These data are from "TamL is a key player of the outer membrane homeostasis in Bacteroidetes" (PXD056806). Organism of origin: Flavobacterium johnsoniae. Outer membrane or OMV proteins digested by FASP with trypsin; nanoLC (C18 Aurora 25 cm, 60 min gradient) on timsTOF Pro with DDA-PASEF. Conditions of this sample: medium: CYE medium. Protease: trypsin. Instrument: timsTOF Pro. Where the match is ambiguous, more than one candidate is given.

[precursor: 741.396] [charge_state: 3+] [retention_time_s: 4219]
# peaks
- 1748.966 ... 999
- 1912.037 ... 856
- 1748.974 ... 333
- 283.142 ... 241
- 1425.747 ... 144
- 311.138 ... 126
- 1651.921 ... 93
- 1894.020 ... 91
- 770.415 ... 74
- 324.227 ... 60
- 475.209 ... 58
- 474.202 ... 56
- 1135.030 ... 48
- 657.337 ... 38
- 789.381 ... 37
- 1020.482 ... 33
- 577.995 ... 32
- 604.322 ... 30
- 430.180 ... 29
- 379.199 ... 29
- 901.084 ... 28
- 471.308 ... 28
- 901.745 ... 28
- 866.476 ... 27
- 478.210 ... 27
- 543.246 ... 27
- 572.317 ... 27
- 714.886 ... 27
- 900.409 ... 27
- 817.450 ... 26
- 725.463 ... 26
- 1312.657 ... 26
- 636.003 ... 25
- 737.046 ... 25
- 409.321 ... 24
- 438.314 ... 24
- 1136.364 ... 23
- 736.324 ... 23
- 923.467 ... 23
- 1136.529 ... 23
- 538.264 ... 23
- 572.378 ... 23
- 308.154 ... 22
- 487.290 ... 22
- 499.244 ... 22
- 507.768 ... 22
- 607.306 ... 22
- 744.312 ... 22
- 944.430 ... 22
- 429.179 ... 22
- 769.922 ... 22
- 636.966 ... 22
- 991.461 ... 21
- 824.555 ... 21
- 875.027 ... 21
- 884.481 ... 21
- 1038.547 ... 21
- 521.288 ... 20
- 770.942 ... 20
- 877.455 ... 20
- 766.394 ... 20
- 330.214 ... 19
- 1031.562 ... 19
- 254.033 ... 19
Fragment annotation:
283.14  a(2)
311.14  b(2)
324.23  internal PII
471.31  y(4)
474.20  b(3)
487.29  internal YPII
769.92  y(14)^2
817.45  y(15)-H2O^2
866.48  y(16)-NH3^2
1038.55  b(18)^2
1312.66  y(12)
1425.75  y(13)
1651.92  y(15)
1748.97  y(16)
1894.02  y(17)-H2O
1912.04  y(17)
Possible sequences:
- FYYPIIIDGQNANIERPAK, probability 90%
Molecular formula: C103H156N26O29 | Theoretical neutral mass: 2221.1532 Da | Share of listed intensity explained: 64% | Precursor neutral mass: 2221.166 Da | Stretches of unproven order: F1-Y2, D8-E15, R16-A18